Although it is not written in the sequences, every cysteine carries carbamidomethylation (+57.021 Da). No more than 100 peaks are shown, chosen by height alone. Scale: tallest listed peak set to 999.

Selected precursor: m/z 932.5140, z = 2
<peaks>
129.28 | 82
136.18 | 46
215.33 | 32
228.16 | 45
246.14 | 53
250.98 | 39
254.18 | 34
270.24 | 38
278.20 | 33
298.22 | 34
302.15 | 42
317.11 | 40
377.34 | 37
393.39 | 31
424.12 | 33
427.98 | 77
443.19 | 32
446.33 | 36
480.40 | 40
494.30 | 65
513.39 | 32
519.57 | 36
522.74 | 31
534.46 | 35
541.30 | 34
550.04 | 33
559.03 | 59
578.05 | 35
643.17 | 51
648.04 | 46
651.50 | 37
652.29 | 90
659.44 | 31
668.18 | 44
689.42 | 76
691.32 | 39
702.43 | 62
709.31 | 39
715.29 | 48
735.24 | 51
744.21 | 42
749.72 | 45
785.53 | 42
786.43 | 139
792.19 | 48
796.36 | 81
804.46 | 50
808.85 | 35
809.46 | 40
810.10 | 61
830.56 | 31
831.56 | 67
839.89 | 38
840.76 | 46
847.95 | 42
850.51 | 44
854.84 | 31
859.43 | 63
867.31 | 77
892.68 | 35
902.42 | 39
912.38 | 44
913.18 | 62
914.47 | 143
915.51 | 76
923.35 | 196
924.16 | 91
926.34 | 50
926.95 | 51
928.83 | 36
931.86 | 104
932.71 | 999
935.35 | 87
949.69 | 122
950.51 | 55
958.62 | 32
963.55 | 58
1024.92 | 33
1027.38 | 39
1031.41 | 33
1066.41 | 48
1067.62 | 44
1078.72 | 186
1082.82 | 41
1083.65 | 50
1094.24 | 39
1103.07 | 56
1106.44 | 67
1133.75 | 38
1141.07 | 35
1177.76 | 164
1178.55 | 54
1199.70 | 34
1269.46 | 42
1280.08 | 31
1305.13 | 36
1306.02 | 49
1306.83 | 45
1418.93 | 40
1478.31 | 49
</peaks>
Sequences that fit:
- SSAVTLKVEGLYVNLDR | fairly high
Molecular formula: C82H138N22O27
Intensity explained: 20%
Backbone bonds with an ion: 6 of 16
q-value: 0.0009
Order taken from the database: S1-A3, V4-T5, L6-K7, L11-R17
Annotated peaks: 892.68 (y7+); 949.69 (y8+); 1078.72 (y9+); 1177.76 (y10+); 1418.93 (y12+); 810.10 (y14++); 246.14 (b3+); 446.33 (b5+); 786.43 (b8+); 228.16 (b3-H2O+); 541.30 (b6-H2O+); 659.44 (a7+); 923.35 (parent-H2O++); 136.18 (imm(Y)); 950.51 (y8+ isotope)

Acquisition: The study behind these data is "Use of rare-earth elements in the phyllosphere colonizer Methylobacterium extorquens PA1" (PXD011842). The sample analysed here came from Methylorubrum extorquens PA1. Peptides were produced with trypsin as the protease. Data were collected with HCD fragmentation on Orbitrap Fusion. Fragment tolerance: 0.5 m/z.